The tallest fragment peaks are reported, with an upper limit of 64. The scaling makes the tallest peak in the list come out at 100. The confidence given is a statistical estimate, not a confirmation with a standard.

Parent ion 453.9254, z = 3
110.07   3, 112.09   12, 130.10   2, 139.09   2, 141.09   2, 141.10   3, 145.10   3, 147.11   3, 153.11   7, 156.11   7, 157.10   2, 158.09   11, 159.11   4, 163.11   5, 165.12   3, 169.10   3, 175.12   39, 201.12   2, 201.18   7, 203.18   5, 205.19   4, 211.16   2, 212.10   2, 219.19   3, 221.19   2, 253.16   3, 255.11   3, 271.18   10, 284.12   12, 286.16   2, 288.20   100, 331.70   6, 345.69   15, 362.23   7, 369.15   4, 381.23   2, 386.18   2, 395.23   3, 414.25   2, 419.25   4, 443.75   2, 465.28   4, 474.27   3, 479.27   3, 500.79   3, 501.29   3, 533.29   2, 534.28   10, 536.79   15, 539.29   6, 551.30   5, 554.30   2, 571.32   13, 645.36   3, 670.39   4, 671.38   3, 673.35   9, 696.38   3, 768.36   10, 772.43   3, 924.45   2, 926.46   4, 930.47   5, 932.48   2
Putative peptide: (itraq8)-GGDRVPADLR - 80% or (itraq8)-GGDRVPADIR - 20%
The I/L forms fit the peaks equally well.
Explained peaks (best match): 112.09 (imm(R-NH3)); 141.10 (internal PA-CO); 158.09 (y1-NH3); 169.10 (internal PA); 175.12 (y1); 271.18 (y2-NH3); 284.12 (internal PAD); 286.16 (y5²⁺); 288.20 (y2); 345.69 (b4²⁺); 362.23 (b1); 395.23 (b5²⁺); 419.25 (b2); 443.75 (b6²⁺); 474.27 (y4); 479.27 (b7²⁺); 534.28 (b3); 536.79 (b8²⁺); 554.30 (y5-NH3); 571.32 (y5); 670.39 (y6); 673.35 (b4-NH3); 772.43 (b5-NH3)

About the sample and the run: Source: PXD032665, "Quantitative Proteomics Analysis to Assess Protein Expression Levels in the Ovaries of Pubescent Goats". Origin (species): Capra hircus. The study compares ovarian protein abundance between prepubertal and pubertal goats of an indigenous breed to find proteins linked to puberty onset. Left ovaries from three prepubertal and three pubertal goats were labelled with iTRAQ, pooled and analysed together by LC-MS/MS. Sample conditions: strain: Anhui white goat; material: ovary; itraq mix: prepubertal and pubertal ovaries. The proteins underwent trypsin digestion. Which instrument? Q Exactive HF.